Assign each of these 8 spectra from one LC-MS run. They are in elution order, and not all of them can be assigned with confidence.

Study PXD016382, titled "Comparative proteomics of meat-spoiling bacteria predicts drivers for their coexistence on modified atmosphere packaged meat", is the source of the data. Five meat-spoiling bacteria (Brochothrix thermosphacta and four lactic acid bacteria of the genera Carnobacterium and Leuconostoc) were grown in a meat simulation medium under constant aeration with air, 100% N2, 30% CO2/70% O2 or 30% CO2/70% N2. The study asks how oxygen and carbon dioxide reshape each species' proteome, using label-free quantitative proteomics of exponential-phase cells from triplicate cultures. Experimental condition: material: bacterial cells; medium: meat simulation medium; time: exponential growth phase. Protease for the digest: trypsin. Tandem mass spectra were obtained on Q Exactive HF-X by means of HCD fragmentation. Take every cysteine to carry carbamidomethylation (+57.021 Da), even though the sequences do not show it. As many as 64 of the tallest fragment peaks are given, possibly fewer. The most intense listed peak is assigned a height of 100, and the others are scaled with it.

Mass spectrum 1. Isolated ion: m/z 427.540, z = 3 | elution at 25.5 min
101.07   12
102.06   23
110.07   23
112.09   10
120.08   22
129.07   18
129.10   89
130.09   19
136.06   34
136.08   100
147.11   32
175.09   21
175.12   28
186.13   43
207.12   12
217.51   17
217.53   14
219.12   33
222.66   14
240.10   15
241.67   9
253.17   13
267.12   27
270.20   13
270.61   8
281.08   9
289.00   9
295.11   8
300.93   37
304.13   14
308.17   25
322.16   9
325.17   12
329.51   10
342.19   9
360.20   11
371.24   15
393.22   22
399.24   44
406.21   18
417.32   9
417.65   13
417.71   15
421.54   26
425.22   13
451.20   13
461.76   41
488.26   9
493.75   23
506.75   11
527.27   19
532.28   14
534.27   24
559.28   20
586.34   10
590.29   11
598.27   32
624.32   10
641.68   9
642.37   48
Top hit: YMHM[+15.9949]EELRR
ID confidence: 0.65
Competing matches: none close
Fragment ions: 136.08 -> Y immonium | 399.24 -> ELR internal | 461.76 -> y7-CH4SO++ | 175.12 -> y1+ | 267.12 -> a2+ | 421.54 -> precursor-H2O+++ | 102.06 -> E immonium | 110.07 -> H immonium | 493.75 -> y7++ | 393.22 -> y6-CH4SO++ | 559.28 -> y8++ | 527.27 -> y8-CH4SO++ | 222.66 -> y3++ | 425.22 -> y6++ | 329.51 -> y7+++ | 112.09 -> R-NH3 immonium | 295.11 -> b2+

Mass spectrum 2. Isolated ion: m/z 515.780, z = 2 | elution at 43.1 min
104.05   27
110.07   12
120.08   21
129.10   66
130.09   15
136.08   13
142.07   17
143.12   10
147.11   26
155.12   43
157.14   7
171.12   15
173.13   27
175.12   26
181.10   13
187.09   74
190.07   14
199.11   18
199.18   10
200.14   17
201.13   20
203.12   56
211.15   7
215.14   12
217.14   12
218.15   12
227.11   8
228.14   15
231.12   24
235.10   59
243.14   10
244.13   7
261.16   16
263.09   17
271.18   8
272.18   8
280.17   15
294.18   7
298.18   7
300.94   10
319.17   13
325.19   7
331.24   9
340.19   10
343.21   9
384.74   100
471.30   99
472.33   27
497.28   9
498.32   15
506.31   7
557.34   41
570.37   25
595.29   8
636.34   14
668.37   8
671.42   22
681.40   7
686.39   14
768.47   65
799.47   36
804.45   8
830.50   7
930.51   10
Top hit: MMPTVPLNK
ID confidence: 0.95
Competing matches: none close
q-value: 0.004
From protein: DUF4357 domain-containing protein (RAK27_13200, A0AAW9K5Y7)
Species: Carnobacterium maltaromaticum
Fragment ions: 384.74 -> y7++ | 471.30 -> y4+ | 129.10 -> y1-H2O+ | 768.47 -> y7+ | 235.10 -> a2+ | 104.05 -> M immonium | 147.11 -> y1+ | 570.37 -> y5+ | 671.42 -> y6+ | 263.09 -> b2+ | 261.16 -> y2+ | 280.17 -> PTV-H2O internal | 130.09 -> y1-NH3+ | 325.19 -> PLN internal | 298.18 -> PTV internal | 244.13 -> y2-NH3+
Likely co-fragmented peptide: VMIEPEIAK (2+), giving 218.15 -> y2+ | 231.12 -> b2+ | 331.24 -> y3+ | 557.34 -> y5+ | 686.39 -> y6+ | 799.47 -> y7+ | 930.51 -> y8+

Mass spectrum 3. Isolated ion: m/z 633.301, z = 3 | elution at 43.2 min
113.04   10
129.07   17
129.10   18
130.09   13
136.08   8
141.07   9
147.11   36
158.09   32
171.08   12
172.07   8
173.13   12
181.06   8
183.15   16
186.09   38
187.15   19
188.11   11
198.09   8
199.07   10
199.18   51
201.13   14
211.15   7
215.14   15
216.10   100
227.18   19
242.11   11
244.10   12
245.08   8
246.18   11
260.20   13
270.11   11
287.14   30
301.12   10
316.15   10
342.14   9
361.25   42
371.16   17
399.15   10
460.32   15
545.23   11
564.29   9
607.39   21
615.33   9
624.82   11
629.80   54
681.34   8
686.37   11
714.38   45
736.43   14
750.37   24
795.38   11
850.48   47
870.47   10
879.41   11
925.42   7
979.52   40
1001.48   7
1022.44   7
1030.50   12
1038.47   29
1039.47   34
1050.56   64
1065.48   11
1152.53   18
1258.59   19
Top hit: NADEPIPMCGVPYHAAR
ID confidence: 0.90
Competing matches: none close
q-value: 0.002
From protein: DNA mismatch repair protein MutS (mutS, A0AAW9K4J7)
Species: Carnobacterium maltaromaticum
Fragment ions: 629.80 -> y11++ | 714.38 -> y6+ | 186.09 -> b2+ | 158.09 -> a2+ | 1258.59 -> y11+ | 1030.50 -> y9+ | 301.12 -> b3+ | 870.47 -> y8+ | 136.08 -> Y immonium

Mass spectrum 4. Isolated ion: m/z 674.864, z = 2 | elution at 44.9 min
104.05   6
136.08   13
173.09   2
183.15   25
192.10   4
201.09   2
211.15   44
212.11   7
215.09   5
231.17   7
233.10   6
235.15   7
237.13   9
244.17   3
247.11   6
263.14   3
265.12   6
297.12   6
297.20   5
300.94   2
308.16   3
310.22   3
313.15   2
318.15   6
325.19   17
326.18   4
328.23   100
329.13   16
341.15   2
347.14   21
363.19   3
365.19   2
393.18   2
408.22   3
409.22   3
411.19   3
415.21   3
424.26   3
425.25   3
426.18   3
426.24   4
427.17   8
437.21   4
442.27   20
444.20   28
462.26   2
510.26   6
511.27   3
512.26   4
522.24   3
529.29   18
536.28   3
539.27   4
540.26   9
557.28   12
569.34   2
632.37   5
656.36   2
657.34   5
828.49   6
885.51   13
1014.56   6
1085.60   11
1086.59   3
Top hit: unknown

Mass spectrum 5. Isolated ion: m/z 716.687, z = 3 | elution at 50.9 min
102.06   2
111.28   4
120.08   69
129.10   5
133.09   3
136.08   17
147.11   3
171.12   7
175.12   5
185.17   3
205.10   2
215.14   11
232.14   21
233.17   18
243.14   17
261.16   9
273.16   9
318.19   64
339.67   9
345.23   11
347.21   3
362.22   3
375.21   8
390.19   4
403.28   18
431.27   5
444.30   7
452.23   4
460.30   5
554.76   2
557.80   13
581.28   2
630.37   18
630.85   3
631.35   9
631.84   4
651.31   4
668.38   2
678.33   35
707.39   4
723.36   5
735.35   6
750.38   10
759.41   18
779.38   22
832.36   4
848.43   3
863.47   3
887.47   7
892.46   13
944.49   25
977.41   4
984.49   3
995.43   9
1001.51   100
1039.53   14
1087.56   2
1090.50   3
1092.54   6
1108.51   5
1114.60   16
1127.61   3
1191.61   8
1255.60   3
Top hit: QSRLYMIELGNEFYDNR
ID confidence: 0.30
Competing matches: none close
Fragment ions: 779.38 -> b6+ | 892.46 -> b7+ | 1191.61 -> b10+ | 390.19 -> b6++ | 832.36 -> y13++

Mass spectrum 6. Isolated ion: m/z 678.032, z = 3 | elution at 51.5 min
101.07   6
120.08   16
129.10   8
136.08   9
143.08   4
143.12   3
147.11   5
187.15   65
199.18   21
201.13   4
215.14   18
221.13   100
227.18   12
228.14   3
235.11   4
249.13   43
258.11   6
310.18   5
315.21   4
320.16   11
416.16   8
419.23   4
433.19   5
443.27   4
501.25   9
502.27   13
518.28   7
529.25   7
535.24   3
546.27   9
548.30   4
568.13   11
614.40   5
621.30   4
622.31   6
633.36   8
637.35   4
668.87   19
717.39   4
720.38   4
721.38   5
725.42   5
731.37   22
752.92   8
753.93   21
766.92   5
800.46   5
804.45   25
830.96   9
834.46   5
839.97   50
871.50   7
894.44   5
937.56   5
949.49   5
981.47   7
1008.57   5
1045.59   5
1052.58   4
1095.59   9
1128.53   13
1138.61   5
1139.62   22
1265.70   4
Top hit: unidentified

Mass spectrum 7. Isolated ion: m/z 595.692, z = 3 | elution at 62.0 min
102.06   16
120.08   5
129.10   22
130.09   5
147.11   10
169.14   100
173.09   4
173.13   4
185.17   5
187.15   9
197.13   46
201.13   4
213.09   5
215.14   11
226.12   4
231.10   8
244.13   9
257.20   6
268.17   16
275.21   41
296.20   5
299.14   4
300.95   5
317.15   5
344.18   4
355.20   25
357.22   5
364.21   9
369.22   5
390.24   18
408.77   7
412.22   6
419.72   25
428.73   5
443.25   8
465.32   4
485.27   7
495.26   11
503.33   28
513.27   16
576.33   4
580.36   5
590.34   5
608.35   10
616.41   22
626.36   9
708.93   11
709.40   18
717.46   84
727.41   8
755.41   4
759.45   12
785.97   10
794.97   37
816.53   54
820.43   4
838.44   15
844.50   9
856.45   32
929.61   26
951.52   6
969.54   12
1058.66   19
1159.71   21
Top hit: no peptide assigned

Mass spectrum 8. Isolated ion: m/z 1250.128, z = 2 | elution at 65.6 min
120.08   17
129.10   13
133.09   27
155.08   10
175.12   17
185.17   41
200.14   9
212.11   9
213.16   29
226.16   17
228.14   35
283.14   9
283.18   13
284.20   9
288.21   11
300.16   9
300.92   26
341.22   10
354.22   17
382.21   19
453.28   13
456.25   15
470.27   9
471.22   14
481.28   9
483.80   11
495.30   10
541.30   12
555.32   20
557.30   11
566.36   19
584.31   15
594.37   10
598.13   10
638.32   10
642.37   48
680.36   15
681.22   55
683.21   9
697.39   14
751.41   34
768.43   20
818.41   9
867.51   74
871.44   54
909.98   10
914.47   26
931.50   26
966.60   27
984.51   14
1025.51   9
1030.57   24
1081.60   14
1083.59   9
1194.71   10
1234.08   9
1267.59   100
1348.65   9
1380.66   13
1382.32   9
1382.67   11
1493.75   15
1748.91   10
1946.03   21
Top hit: no confident match